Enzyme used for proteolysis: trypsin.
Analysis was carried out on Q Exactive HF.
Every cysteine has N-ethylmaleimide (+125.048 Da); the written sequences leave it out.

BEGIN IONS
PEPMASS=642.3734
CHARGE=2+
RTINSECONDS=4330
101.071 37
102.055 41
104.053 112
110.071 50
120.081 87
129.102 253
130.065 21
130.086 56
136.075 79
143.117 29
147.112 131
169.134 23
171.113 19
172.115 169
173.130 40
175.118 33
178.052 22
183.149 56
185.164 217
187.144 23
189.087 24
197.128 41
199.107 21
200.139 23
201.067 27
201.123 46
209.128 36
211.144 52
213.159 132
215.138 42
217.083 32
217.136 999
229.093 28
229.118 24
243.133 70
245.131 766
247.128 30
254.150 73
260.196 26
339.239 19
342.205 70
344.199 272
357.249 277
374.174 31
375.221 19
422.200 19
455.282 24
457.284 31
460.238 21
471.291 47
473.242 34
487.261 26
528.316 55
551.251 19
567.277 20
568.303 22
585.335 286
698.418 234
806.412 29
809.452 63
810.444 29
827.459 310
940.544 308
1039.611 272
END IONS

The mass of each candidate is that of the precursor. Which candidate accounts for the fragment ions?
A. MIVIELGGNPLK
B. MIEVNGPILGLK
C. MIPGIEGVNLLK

MIVIELGGNPLK, listed as A. Ion matches (b and y): 13 for A, 6 for B and 4 for C.

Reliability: 0.99
Peaks accounted for:
102.06,E immonium
104.05,M immonium
129.10,y1-H2O+
130.09,y1-NH3+
143.12,LG-CO internal
147.11,y1+
171.11,LG internal
183.15,PL-CO internal
185.16,IV-CO internal
211.14,PL internal
213.16,IV internal
215.14,IE-CO internal
217.14,a2+
229.09,GGN internal
243.13,IE internal
245.13,b2+
260.20,y2+
339.24,y3-H2O+
344.20,b3+
357.25,y3+
455.28,IVIE internal
457.28,b4+
471.29,y4+
528.32,y5+
568.30,y6-NH3+
585.34,y6+
698.42,y7+
809.45,y8-H2O+
827.46,y8+
940.54,y9+
1039.61,y10+